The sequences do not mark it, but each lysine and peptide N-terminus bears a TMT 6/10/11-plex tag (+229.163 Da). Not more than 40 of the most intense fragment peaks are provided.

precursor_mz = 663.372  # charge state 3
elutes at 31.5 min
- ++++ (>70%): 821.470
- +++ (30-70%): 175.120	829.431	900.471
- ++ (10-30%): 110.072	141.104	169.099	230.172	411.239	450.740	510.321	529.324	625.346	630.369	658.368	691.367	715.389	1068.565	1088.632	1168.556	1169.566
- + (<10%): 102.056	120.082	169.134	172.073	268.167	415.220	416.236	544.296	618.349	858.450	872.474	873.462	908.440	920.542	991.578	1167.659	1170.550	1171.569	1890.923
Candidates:
  DALEGNAPAVPVDVVHR, probability 0.99
PTMs: only the fixed ones
Chemical formula: C84[13C]4H143N24[15N]O27
Calculated mass: 1987.0690 Da
Cleavages seen: 12 of 16
Peak labels: E immonium 102.056, H immonium 110.072, AP-CO internal 141.104, AP internal 169.099, GN internal 172.073, y1 175.120, tag ion 230.172, PAV internal 268.167, y7²⁺ 411.239, b2 416.236, y4 510.321, b3 529.324, y5 625.346, a4 630.369, b4 658.368, b5 715.389, y7 821.470, b6 829.431, a7 872.474, b7 900.471, y8 920.542, y9 991.578, b9 1068.565, y10 1088.632

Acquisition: Digestion enzyme: trypsin. Precursor fragmentation: HCD.